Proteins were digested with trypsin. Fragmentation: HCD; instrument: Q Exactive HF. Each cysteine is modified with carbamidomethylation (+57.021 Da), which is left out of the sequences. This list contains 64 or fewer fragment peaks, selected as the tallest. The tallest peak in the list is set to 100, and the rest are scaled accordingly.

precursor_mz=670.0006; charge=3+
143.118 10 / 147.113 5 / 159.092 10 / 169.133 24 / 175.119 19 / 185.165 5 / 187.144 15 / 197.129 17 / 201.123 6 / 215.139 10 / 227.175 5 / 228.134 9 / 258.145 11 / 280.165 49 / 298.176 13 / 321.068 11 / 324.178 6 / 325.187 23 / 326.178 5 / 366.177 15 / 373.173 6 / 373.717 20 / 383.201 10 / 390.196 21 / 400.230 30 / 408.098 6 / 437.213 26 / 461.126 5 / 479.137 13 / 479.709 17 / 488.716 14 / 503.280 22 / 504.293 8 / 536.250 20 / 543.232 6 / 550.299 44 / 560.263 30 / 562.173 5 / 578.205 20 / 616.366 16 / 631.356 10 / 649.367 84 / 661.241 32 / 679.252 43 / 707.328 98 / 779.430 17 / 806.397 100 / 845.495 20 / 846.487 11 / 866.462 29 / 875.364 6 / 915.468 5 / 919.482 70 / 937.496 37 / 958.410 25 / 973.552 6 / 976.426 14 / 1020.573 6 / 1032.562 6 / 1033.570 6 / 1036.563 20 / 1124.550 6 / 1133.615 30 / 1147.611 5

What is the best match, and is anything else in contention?
1. CCSAVTPVTILVFCGPAR, 99%

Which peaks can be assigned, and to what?
y7 806.397, y6 707.328, y8 919.482, int. VTP-H2O 280.165, b6 679.252, b6-H2O 661.241, y5 560.263, y4 400.230, y10 1133.615, b9-H2O 958.410, int. PV-CO 169.133, b5 578.205, y1 175.119, int. PV 197.129, int. TI-CO 187.144, b9 976.426, int. VTP 298.176, b4 479.137, int. SAV 258.145, b2 321.068, int. TI 215.139, y4-NH3 383.201, int. VT 201.123, y9 isotope 1033.570, y9 1032.562, b3 408.098, b8 875.364, y5-NH3 543.232, y3-NH3 326.178, int. IL 227.175, b4-H2O 461.126, y17-H2O^2 915.468

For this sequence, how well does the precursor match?
From the calculated m/z, 669.9986, an error of +3.0 ppm follows.

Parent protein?
3'-5' RNA helicase YTHDC2 (YTHDC2, Q9H6S0), residues 1051 to 1068.

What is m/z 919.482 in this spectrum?
m/z 919.482 represents y8, namely the last 8 residues (LVFCGPAR), charge 1+.